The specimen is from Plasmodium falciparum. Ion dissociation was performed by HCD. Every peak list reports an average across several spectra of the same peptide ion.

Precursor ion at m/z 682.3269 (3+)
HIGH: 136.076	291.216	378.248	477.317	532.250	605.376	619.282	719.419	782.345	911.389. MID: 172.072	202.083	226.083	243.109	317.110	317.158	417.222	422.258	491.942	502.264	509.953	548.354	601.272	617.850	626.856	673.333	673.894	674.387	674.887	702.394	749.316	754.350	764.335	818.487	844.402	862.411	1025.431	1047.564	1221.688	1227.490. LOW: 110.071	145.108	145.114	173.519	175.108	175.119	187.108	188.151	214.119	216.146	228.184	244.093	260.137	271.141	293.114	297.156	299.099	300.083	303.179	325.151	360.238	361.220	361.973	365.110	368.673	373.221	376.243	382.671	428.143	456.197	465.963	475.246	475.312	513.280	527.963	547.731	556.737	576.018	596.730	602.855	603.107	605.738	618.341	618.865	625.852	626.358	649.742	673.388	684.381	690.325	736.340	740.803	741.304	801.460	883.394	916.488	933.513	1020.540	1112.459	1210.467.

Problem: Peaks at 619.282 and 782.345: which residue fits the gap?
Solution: The residue matching the gap of 163.063 is tyrosine (Y), residue mass 163.063.

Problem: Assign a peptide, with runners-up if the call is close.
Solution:
1. [+144.1021]-ASNDSYENSDVNGAVSK[+144.1021] (confidence 0.99)

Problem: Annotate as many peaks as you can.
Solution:
imm(Y): 136.076
whole tag: 145.108
int. NG: 172.072
int. VS: 187.108
a_1: 188.151
int. SN: 202.083
int. VN: 214.119
b_1: 216.146
int. EN-H2O: 226.083
int. NGA: 243.109
int. EN: 244.093
int. VNG: 271.141
y_1: 291.216
int. YE: 293.114
int. SND-H2O: 299.099
b_2: 303.179
int. SND: 317.110
y_2-H2O: 360.238
y_2-NH3: 361.220
y_2: 378.248
b_3: 417.222
y_3: 477.317
y_9-NH3^2+: 502.264
b_4: 532.250
y_4: 548.354
b_5-H2O: 601.272
y_5: 605.376
b_5: 619.282
y_6-NH3: 702.394
y_6: 719.419
a_6: 754.350
b_6-H2O: 764.335
b_6: 782.345
y_7-NH3: 801.460
y_7: 818.487
a_7: 883.394
b_7: 911.389
y_8-NH3: 916.488
y_8: 933.513
y_9: 1020.540
b_8: 1025.431
b_9: 1112.459
b_10-NH3: 1210.467
b_10: 1227.490